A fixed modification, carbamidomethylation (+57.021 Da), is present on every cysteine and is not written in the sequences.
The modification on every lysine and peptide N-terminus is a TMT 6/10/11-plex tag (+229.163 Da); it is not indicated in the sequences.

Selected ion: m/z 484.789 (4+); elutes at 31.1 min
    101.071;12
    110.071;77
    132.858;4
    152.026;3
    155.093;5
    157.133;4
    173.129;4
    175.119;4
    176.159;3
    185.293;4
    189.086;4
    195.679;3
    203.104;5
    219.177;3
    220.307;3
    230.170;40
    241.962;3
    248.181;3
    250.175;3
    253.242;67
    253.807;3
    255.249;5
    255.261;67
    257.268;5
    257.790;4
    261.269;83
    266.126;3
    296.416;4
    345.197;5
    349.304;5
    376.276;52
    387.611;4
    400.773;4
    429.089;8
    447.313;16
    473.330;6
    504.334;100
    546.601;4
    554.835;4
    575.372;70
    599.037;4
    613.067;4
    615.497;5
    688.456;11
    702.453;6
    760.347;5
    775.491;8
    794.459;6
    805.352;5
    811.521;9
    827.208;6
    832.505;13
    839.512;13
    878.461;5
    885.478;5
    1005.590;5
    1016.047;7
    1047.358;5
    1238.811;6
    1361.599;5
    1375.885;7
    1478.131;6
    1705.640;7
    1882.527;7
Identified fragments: 504.334 y3, 110.071 imm H, 575.372 y4, 376.276 y1, 230.170 cleaved tag, 447.313 y2, 832.505 y7, 839.512 b3, 101.071 imm Q, 688.456 y5, 811.521 a3, 775.491 y6, 702.453 b2, 345.197 b1, 266.126 internal HQ
Proposed peptide: DKHHQGSLAGAK, very strong, 99%
Molecular formula: C76[13C]12H145N22[15N]3O23; Share of listed intensity explained: 50%; Backbone bonds with an ion: 10 of 11; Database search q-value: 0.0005; From protein: Hydrocephalus-inducing protein (MGAL_10B001985, A0A8B6ER63); Residues: 2185-2196

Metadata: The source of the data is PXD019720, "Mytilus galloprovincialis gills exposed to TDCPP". The sample derives from Mytilus galloprovincialis. Digestion: trypsin. These spectra were measured on LTQ Orbitrap Elite.